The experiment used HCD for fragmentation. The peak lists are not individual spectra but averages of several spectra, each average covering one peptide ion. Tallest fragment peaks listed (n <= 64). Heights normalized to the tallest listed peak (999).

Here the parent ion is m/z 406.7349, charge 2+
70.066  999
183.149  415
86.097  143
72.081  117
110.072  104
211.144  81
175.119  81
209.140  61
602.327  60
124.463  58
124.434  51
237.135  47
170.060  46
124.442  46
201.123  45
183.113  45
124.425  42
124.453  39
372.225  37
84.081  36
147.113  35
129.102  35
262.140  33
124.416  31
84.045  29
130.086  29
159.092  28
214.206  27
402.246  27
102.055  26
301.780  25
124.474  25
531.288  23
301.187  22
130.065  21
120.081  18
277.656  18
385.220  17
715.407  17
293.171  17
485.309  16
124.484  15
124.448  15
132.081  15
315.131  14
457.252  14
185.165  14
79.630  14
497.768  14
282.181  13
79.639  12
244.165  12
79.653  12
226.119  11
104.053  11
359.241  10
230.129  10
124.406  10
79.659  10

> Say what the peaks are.
175.119 y1
402.246 y3
531.288 y4
602.327 y5
715.407 y6
211.144 b2
282.181 b3
385.220 y3-NH3
183.149 a2
315.131 AEN internal
70.066 immonium P
84.045 immonium E-H2O
86.097 immonium L/I
102.055 immonium E

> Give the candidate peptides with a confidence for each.
  PLAENLR (confidence 99%)

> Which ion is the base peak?
The ion immonium P gives the peak at m/z 70.066; it corresponds to the immonium ion of proline.

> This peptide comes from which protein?
Putative oxidoreductase YceM (yceM, P75931), residues 95 to 101.